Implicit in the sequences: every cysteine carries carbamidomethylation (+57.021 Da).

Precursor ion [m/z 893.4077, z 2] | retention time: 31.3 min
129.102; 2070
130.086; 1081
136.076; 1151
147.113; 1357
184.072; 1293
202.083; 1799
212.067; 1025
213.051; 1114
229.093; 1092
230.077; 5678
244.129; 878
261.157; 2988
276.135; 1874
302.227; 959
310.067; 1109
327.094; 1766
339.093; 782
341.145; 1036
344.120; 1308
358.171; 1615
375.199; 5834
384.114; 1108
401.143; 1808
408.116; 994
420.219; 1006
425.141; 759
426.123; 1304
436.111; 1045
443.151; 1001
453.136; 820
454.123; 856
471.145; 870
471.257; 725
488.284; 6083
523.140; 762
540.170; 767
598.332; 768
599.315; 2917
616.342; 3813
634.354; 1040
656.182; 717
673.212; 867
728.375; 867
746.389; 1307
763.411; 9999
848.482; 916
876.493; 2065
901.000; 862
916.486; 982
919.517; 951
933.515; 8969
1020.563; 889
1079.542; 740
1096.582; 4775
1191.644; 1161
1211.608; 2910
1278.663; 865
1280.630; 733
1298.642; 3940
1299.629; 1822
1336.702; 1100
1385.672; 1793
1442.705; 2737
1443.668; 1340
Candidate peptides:
1. NDNGSSDYGIFQLNNK - near certain
Formula: C75H112N22O29 | Error: +2.4 ppm | Backbone bonds with an ion: 14 of 15 | Neutral mass: 1784.801 Da
Assignments: 147.113 [y1], 261.157 [y2], 375.199 [y3], 488.284 [y4], 616.342 [y5], 763.411 [y6], 876.493 [y7], 933.515 [y8], 1096.582 [y9], 1211.608 [y10], 1298.642 [y11], 1385.672 [y12], 1442.705 [y13], 230.077 [b2], 344.120 [b3], 401.143 [b4], 129.102 [y1-18], 130.086 [y1-17], 244.129 [y2-17], 358.171 [y3-17], 471.257 [y4-17], 599.315 [y5-17], 746.389 [y6-17], 916.486 [y8-17], 1280.630 [y11-18], 212.067 [b2-18], 213.051 [b2-17], 327.094 [b3-17], 384.114 [b4-17], 471.145 [b5-17], 673.212 [b7-17], 202.083 [a2], 229.093 [internal NN], 276.135 [internal FQ], 136.076 [immonium Y]

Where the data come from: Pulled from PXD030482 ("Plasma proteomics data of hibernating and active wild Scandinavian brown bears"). Taxonomy: Ursus arctos arctos. Recorded for this sample: material: blood plasma (EDTA); extract: 50K MWCO filter permeate. The peptides come from proteins digested with trypsin. MS instrument: Q Exactive HF | fragmentation: HCD.